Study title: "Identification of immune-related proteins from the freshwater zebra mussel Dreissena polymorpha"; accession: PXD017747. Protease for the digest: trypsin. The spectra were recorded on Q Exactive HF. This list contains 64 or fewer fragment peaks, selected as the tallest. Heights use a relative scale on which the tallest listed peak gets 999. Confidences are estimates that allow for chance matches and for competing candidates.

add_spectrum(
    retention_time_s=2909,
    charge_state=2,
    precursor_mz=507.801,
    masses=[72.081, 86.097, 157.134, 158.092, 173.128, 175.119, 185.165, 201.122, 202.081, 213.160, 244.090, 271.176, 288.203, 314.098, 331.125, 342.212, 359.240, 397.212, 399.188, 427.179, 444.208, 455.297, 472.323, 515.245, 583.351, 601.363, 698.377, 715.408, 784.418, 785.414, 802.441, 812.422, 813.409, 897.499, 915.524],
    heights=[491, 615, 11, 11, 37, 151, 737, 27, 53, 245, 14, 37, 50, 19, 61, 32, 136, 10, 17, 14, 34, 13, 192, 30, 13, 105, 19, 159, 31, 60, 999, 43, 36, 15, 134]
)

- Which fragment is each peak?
  175.12,y1 +R
288.20,y2 +L
359.24,y3 +A
472.32,y4 +L
601.36,y5 +E
715.41,y6 +N
802.44,y7 +S
915.52,y8 +L
213.16,b2 +VL
158.09,y1-NH3
271.18,y2-NH3
342.21,y3-NH3
455.30,y4-NH3
583.35,y5-H2O
698.38,y6-NH3
785.41,y7-NH3
185.17,a2
173.13,int LS-CO
201.12,int LS
202.08,int SN
244.09,int NE
331.13,int SNE
444.21,int LSNE
72.08,immonium V
86.10,immonium L/I

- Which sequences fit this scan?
  VLSNELALR
Certainty: firm

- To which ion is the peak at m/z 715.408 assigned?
  The ion y6 accounts for m/z 715.408: the last 6 residues (NELALR), charge 1+.

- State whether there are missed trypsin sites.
  The peptide contains none.

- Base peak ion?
  The peak at m/z 802.441 comes from y7, that is, the last 7 residues (SNELALR), charge 1+.

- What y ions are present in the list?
  y1, y2, y3, y4, y5, y6, y7 and y8.